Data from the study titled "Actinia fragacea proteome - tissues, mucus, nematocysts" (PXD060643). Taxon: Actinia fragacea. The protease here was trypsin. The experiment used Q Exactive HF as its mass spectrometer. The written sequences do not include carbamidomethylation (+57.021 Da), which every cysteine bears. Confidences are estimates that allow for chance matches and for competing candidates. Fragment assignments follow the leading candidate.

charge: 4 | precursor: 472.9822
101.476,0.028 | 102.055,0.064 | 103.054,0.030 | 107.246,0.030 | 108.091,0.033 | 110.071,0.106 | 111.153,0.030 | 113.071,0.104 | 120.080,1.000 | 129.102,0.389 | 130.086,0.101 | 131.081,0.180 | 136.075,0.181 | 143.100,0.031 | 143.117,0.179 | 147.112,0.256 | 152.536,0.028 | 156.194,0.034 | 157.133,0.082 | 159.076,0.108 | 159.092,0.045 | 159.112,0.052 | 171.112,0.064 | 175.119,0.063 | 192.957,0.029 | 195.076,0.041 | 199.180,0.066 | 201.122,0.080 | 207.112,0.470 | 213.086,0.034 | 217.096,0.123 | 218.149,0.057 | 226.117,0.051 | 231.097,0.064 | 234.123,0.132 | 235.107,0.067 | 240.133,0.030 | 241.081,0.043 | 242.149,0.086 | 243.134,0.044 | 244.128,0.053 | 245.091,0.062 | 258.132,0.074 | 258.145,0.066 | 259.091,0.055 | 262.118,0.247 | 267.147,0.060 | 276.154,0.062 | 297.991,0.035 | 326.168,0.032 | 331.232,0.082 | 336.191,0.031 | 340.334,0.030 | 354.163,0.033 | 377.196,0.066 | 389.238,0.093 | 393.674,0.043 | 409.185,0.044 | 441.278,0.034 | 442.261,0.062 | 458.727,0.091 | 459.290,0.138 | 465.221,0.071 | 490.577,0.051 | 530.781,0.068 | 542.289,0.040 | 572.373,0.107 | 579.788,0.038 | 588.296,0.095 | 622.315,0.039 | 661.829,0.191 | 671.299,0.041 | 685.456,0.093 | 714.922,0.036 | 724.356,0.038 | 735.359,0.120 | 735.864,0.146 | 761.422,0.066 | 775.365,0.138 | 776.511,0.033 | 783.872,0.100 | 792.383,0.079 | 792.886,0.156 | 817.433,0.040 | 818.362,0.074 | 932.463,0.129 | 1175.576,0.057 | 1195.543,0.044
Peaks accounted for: 147.112: y1, 276.154: y2, 389.238: y3, 817.433: y7, 932.463: y8, 530.781: y9^2+, 1175.576: y10, 588.296: y10^2+, 661.829: y11^2+, 735.359: y12^2+, 490.577: y12^3+, 792.383: y13^2+, 159.076: b2, 129.102: y1-18, 130.086: y1-17, 258.145: y2-18, 336.191: y6-17^2+, 579.788: y10-17^2+, 783.872: y13-17^2+, 131.081: a2, 409.185: internal FNF, 102.055: imm. E, 120.080: imm. F, 735.864: y12^2+ 13C
Peptide call: ASFNFFDKDENGKLEK (99%)
Modified residues: none; Theoretical neutral mass: 1887.9003 Da; Mass error: -0.3 ppm; Matched intensity: 43%; Cleavages seen: 11 of 15; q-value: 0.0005